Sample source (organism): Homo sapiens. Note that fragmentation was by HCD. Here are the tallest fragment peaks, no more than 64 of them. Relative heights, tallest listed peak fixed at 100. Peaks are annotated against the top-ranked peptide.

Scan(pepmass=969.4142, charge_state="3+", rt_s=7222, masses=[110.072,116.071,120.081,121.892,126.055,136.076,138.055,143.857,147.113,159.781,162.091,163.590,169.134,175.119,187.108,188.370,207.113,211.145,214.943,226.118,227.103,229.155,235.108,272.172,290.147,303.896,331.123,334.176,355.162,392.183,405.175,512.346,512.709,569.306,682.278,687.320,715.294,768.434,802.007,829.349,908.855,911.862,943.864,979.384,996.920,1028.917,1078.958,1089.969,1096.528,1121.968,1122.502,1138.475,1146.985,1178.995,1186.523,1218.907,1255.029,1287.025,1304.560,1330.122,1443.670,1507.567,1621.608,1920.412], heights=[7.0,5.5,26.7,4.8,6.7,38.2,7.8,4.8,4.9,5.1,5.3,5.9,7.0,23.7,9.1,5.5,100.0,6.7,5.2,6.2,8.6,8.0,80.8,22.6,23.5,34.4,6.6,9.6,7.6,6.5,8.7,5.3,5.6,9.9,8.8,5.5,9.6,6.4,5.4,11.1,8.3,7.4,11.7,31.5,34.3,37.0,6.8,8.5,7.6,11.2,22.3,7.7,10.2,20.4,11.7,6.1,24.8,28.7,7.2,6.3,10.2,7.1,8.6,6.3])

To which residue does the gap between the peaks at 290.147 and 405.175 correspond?
The spacing of 115.028 matches aspartate (D), whose residue mass is 115.027.

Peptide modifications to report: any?
Yes. The peptide carries the following: carbamidomethylation on C15, carbamidomethylation on C16 and oxidation on M18.

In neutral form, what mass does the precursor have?
That works out to 2905.221 Da: (m/z − 1.00728) × 3.

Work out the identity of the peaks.
207.11 = a2, 235.11 = b2, 136.08 = imm(Y), 1028.92 = y17++, 996.92 = y17-CH4SO++, 979.38 = y16++, 1287.03 = y22++, 120.08 = imm(F), 1255.03 = y22-CH4SO++, 175.12 = y1, 290.15 = y2, 1179.00 = y20++, 1186.52 = y9, 943.86 = y15++, 1121.97 = y19++, 829.35 = y6, 1146.99 = y20-CH4SO++, 334.18 = b3, 187.11 = internal VS, 682.28 = y5, 405.18 = y3, 1621.61 = y12, 1089.97 = y19-CH4SO++, 911.86 = y15-CH4SO++, 110.07 = imm(H), 331.12 = internal SEN

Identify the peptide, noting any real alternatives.
  SFVSENSVVAAGHDC(cam)C(cam)PM(ox)LFNYDDR (high)

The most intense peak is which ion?
Identity of m/z 207.113: a2 - the first 2 residues (SF), charge 1+, minus CO.

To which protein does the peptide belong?
Actin-related protein 2/3 complex subunit 1A (ARPC1A, Q92747), residues 253 to 277.

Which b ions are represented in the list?
b2 and b3.